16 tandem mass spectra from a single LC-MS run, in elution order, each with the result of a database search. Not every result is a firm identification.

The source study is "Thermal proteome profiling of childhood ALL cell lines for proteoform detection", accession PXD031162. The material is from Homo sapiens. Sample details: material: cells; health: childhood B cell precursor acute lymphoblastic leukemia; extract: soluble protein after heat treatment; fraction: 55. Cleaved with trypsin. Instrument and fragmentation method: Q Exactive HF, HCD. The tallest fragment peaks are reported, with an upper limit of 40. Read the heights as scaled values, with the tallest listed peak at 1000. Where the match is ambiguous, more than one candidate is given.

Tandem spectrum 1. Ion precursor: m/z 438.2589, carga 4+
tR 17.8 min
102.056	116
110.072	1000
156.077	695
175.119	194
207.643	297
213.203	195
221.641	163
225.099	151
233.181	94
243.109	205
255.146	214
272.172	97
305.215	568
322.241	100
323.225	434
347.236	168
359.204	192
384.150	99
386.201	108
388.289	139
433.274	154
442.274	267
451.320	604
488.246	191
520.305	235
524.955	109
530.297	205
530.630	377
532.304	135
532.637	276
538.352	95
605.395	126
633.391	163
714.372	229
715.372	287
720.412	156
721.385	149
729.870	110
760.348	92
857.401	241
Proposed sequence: [TMTpro]-RK[TMTpro]PEE[Methyl]ESPR, probability 20%; or [TMTpro]-RK[TMTpro]PE[Methyl]EESPR, probability 20%
The doubt is over which residue is modified.
Precursor neutral mass: 1749.006 Da
Peak identities under the best match: {"E immonium": 102.06, "y1": 175.12, "y2-NH3": 255.15, "y2": 272.17, "tag ion": 305.22, "y3": 359.20, "y4": 488.25, "y6": 760.35, "y7": 857.40}

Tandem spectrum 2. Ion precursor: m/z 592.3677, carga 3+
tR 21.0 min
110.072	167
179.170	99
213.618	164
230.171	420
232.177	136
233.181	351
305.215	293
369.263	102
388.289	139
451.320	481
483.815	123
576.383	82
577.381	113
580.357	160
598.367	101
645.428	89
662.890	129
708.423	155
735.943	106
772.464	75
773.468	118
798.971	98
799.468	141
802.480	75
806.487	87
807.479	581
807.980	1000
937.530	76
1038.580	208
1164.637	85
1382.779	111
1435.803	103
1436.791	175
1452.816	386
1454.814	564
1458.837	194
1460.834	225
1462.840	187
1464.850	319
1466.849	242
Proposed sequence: no peptide assigned
Precursor neutral mass: 1774.081 Da

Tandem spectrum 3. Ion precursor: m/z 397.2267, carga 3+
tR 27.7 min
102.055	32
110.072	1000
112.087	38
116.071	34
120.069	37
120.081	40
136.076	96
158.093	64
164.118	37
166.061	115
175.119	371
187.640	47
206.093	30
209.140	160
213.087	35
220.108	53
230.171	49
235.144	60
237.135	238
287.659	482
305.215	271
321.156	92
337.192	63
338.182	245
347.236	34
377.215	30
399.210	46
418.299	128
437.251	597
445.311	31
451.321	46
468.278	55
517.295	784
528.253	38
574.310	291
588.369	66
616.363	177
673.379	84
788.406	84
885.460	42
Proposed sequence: [TMTpro]-PDVHVYR, probability 99%
Theoretical neutral mass: 1188.6576 Da; Precursor error: +0.6 ppm; Intensity explained: 84%; Protein: Adaptin ear-binding coat-associated protein 2 (NECAP2, Q9NVZ3); Precursor neutral mass: 1188.658 Da
Peak identities: {"H immonium": 110.07, "R-NH3 immonium": 112.09, "Y immonium": 136.08, "y1-NH3": 158.09, "y1": 175.12, "int(VH-CO)": 209.14, "int(VH)": 237.14, "y4^2": 287.66, "tag ion": 305.22, "y2-NH3": 321.16, "y5^2": 337.19, "y2": 338.18, "b4^2": 377.22, "y3": 437.25, "b2": 517.30, "y4": 574.31, "a3": 588.37, "b3": 616.36, "y5": 673.38, "y6": 788.41}

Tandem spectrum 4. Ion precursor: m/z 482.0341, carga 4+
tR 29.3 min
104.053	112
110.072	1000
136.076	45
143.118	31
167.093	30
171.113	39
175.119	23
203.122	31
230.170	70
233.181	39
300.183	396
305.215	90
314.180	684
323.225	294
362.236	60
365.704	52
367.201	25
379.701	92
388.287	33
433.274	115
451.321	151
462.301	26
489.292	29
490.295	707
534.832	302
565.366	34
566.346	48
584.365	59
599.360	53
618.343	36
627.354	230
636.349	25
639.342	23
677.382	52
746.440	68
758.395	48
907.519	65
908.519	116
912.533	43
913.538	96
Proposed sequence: no confident match
Precursor neutral mass: 1924.107 Da

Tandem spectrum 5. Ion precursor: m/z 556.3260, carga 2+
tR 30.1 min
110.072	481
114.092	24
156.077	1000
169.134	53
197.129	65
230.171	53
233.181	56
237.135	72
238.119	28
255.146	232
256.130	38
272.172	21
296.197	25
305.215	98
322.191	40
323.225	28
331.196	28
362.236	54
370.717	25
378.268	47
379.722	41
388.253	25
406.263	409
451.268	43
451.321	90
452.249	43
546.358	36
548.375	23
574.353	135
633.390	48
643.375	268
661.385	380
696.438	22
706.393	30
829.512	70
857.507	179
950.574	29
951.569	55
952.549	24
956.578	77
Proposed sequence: [TMTpro]-TPASPVVH, probability 98%
Theoretical neutral mass: 1110.6358 Da; Precursor error: +1.5 ppm; Intensity explained: 86%; Protein: Heterogeneous nuclear ribonucleoprotein L (HNRNPL, P14866); Precursor neutral mass: 1110.637 Da
Peak identities: {"H immonium": 110.07, "y1": 156.08, "int(PV-CO)": 169.13, "int(PV)": 197.13, "y2-H2O": 237.14, "int(PAS-H2O)": 238.12, "y2": 255.15, "int(PAS)": 256.13, "int(PVV)": 296.20, "tag ion": 305.22, "a1": 378.27, "b1": 406.26, "y4": 451.27, "int(PASPV)": 452.25, "a3": 546.36, "b3": 574.35, "a4": 633.39, "b4-H2O": 643.38, "b4": 661.39, "y7": 706.39, "a6": 829.51, "b6": 857.51, "b7": 956.58}

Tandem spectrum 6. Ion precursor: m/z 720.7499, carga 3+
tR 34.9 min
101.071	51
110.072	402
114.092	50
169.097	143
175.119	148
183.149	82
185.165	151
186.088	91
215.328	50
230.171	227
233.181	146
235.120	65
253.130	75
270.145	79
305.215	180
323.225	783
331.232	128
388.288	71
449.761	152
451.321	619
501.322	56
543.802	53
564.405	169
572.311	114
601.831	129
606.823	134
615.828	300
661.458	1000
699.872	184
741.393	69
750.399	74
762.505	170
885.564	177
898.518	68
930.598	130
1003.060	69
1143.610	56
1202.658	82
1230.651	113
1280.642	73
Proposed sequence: unidentified
Precursor neutral mass: 2159.228 Da

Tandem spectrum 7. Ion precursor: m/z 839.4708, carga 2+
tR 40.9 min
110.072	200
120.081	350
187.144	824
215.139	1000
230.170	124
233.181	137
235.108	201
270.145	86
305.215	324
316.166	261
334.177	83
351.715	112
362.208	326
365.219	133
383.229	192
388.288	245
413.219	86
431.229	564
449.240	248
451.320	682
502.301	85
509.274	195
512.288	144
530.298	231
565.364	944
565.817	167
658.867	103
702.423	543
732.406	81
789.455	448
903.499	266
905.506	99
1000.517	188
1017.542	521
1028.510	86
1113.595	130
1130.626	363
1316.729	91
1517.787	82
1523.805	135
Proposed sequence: TLFSVINNSHNK[TMTpro], probability 99%
Theoretical neutral mass: 1676.9171 Da; Precursor error: +5.9 ppm; Intensity explained: 84%; Protein: Sister chromatid cohesion protein PDS5 homolog A (PDS5A, Q29RF7); Precursor neutral mass: 1676.927 Da
Peak identities: {"H immonium": 110.07, "F immonium": 120.08, "a2": 187.14, "b2": 215.14, "int(FS)": 235.11, "tag ion": 305.22, "int(FSV-H2O)": 316.17, "int(FSV)": 334.18, "b3": 362.21, "b4-H2O": 431.23, "b4": 449.24, "y1": 451.32, "y6^2": 509.27, "b5-H2O": 530.30, "y2": 565.36, "y7^2": 565.82, "y9^2": 658.87, "y3": 702.42, "y10^2": 732.41, "y4": 789.46, "y5": 903.50, "y6-NH3": 1000.52, "y6": 1017.54, "y7-NH3": 1113.60, "y7": 1130.63, "y9": 1316.73}

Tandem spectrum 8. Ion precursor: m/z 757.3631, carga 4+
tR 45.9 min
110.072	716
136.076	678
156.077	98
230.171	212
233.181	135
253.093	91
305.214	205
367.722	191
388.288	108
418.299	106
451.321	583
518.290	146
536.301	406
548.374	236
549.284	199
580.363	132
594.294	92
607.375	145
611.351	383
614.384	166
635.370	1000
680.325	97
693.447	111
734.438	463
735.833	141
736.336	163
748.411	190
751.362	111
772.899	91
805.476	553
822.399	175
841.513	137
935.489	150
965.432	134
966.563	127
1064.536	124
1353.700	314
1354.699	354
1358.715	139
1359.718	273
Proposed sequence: [TMTpro]-GSSVVAYEGQSWHDYC[Carbamidomethyl]FHC[Carbamidomethyl]K[TMTpro] as its M+1 isotope, probability 90%
Theoretical neutral mass: 3024.4144 Da; Intensity explained: 59%; Precursor neutral mass: 3025.423 Da (M+1 peak)
Peak identities: {"H immonium": 110.07, "Y immonium": 136.08, "int(HD)": 253.09, "tag ion": 305.21, "y1": 451.32, "b3-H2O": 518.29, "b3": 536.30, "a4": 607.38, "y2": 611.35, "b4": 635.37, "b5": 734.44, "y8^2": 735.83, "y8^2 isotope": 736.34, "y3": 748.41, "b6": 805.48}

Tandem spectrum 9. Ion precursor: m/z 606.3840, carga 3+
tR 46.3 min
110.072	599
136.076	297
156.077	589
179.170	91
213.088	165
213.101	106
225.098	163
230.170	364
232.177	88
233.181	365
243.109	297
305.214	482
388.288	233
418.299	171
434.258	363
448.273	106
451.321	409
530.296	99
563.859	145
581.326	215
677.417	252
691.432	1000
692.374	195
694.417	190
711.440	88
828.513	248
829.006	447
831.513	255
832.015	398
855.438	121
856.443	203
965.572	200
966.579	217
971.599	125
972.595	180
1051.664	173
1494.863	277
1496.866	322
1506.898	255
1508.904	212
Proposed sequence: [TMTpro]-EFLK[TMTpro]PE[Methyl]K[TMTpro], probability 90%
Theoretical neutral mass: 1816.1280 Da; Precursor error: +1.2 ppm; Intensity explained: 26%; Protein: Prolyl 3-hydroxylase OGFOD1 (OGFOD1, Q8N543); Precursor neutral mass: 1816.130 Da
Peak identities: {"tag ion": 305.21, "b1": 434.26, "y1": 451.32, "b4^2": 563.86, "b2": 581.33, "y3": 691.43, "b3": 694.42}

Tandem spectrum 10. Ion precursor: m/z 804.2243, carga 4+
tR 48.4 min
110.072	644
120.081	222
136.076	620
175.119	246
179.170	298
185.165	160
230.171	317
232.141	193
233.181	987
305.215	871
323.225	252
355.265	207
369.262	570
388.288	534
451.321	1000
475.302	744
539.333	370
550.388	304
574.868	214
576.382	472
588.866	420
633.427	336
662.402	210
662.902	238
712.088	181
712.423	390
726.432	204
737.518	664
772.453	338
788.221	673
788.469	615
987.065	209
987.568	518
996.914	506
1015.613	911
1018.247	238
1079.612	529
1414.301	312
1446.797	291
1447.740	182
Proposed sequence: [TMTpro]-K[TMTpro]PDQVFQSYK[TMTpro]PGEVM[Oxidation]VK[TMTpro] as its M+1 isotope, probability 98%
Theoretical neutral mass: 3211.8421 Da; Intensity explained: 51%; Protein: Ubiquitin carboxyl-terminal hydrolase 47 (USP47, Q96K76); Precursor neutral mass: 3212.868 Da (M+1 peak)
Peak identities: {"F immonium": 120.08, "Y immonium": 136.08, "tag ion": 305.22, "b1^2": 369.26, "y1": 451.32, "b3^2": 475.30, "b4^2": 539.33, "y2": 550.39, "b5^2": 588.87, "y3-CH4SO": 633.43, "b6^2": 662.40, "b6^2 isotope": 662.90, "b10^3": 712.09, "b10^3 isotope": 712.42, "b7^2": 726.43, "b1": 737.52, "y7-CH4SO": 1015.61, "y7": 1079.61}

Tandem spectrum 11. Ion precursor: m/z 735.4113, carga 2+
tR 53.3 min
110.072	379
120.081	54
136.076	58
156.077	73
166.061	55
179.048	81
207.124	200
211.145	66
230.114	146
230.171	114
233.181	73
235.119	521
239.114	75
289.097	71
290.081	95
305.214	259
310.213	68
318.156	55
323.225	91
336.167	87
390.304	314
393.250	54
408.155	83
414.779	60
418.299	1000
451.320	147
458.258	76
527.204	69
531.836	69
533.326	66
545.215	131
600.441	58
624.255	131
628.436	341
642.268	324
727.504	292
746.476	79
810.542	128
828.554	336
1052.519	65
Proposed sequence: [TMTpro]-LPLVTPHTQC[Carbamidomethyl], probability 99%
Theoretical neutral mass: 1468.8033 Da; Precursor error: +3.2 ppm; Intensity explained: 84%; Protein: 26S proteasome regulatory subunit 4 (PSMC1, P62191); Precursor neutral mass: 1468.808 Da
Peak identities: {"H immonium": 110.07, "y1": 179.05, "int(PH-CO)": 207.12, "int(PL)": 211.15, "int(TQ)": 230.11, "int(PH)": 235.12, "int(HT)": 239.11, "y2-H2O": 289.10, "y2-NH3": 290.08, "tag ion": 305.21, "int(PLV)": 310.21, "int(TPH-H2O)": 318.16, "int(TPH)": 336.17, "a1": 390.30, "y3": 408.16, "b1": 418.30, "y4-H2O": 527.20, "b7^2": 531.84, "y4": 545.22, "a3": 600.44, "y5-H2O": 624.26, "b3": 628.44, "y5": 642.27, "b4": 727.50, "b5-H2O": 810.54, "b5": 828.55, "y9": 1052.52}

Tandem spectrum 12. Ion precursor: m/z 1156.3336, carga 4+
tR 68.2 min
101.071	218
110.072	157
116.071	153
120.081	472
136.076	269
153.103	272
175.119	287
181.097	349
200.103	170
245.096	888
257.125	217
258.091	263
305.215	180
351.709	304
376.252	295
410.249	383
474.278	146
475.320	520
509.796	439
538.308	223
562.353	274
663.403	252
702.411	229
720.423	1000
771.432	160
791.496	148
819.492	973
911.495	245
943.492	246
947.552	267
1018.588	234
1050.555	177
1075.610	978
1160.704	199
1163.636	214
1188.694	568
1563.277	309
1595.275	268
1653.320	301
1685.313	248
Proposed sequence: no peptide assigned
Precursor neutral mass: 4621.305 Da

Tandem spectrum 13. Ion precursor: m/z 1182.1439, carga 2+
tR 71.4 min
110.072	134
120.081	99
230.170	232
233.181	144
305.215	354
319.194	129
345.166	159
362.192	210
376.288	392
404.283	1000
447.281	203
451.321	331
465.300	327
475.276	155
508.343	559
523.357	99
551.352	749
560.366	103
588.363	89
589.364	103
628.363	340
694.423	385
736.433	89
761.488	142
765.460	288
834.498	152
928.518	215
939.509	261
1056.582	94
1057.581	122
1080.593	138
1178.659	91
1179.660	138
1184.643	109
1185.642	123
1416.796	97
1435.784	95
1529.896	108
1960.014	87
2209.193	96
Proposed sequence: [TMTpro]-VFPLSC[Carbamidomethyl]AVQ[Deamidated]QYAWGK[TMTpro], probability 50%; or [TMTpro]-VFPLSC[Carbamidomethyl]AVQQ[Deamidated]YAWGK[TMTpro], probability 10%
The doubt is over which residue is modified.
Precursor neutral mass: 2362.273 Da
Peak identities under the best match: {"F immonium": 120.08, "tag ion": 305.22, "a1": 376.29, "b1": 404.28, "y1": 451.32, "y2": 508.34, "a2": 523.36, "b2": 551.35, "y3": 694.42, "b4": 761.49, "y4": 765.46, "y5": 928.52, "y6": 1056.58, "y6 isotope": 1057.58, "b8": 1178.66, "y14": 1960.01}

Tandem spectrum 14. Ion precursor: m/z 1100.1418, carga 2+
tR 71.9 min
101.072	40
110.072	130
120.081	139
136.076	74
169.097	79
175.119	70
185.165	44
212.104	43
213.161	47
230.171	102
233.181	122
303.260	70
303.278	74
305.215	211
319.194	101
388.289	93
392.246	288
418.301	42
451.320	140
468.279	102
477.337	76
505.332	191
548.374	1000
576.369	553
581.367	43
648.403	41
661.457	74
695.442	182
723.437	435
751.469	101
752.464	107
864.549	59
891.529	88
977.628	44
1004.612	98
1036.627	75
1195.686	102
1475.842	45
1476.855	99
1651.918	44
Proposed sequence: [TMTpro]-SIAFPAIGTGN[Deamidated]LGFPK[TMTpro], probability 50%; or [TMTpro]-SIAFPAIGTGNLGFPK[TMTpro] as its M+1 isotope, probability 5%
The extra dalton could be deamidation or an isotope peak.
Precursor neutral mass: 2198.269 Da
Peak identities under the best match: {"F immonium": 120.08, "int(PA)": 169.10, "tag ion": 305.22, "b1": 392.25, "y1": 451.32, "a2": 477.34, "b2": 505.33, "y2": 548.37, "b3": 576.37, "y3": 695.44, "b4": 723.44, "y4": 752.46, "b6": 891.53, "b7": 1004.61, "b14": 1651.92}

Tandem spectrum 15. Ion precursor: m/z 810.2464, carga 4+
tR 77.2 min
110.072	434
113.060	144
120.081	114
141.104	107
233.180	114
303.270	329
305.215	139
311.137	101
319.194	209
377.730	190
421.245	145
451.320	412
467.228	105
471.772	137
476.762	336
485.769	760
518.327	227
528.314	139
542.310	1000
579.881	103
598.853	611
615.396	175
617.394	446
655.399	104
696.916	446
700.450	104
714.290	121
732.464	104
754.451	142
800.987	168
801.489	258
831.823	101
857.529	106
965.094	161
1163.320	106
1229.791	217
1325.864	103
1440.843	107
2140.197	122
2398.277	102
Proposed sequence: [TMTpro]-NVVHSEIIITLLSNAVAQFK[TMTpro]K[TMTpro] as its M+1 isotope, probability 98%
Theoretical neutral mass: 3235.9478 Da; Intensity explained: 75%; Protein: Trafficking protein particle complex subunit 11 (TRAPPC11, Q7Z392); Precursor neutral mass: 3236.956 Da (M+1 peak)
Peak identities: {"H immonium": 110.07, "F immonium": 120.08, "tag ion": 305.22, "b4^2": 377.73, "b5^2": 421.25, "y1": 451.32, "int(HSEI)": 467.23, "b6-H2O^2": 476.76, "b6^2": 485.77, "b2": 518.33, "b7^2": 542.31, "y4^2": 579.88, "b8^2": 598.85, "y5^2": 615.40, "b3": 617.39, "b9^2": 655.40, "b10-H2O^2": 696.92, "y7^2": 700.45, "b4": 754.45, "y9^2": 800.99, "y9^2 isotope": 801.49, "y10^2": 857.53, "y5": 1229.79}

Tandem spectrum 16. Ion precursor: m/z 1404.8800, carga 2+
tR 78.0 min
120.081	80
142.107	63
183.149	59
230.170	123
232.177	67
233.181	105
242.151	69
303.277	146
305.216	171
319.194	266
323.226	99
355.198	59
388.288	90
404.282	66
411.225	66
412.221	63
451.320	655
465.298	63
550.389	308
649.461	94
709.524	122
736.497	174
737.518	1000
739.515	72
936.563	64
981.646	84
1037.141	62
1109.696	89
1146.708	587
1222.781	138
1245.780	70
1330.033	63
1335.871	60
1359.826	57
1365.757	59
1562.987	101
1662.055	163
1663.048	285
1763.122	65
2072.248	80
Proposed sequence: [TMTpro]-K[TMTpro]PFGAILN[Deamidated]LVPLAESVVK[TMTpro], probability 45%
Precursor neutral mass: 2807.745 Da
Peak identities: {"F immonium": 120.08, "int(GAI)": 242.15, "tag ion": 305.22, "int(PLAE)": 411.23, "y1": 451.32, "y2": 550.39, "y3": 649.46, "a1": 709.52, "y4": 736.50, "b1": 737.52, "y6": 936.56, "b3": 981.65, "b14^2": 1037.14, "b5": 1109.70, "y8": 1146.71, "b6": 1222.78, "y9": 1245.78, "b7": 1335.87, "b10": 1663.05, "y17": 2072.25}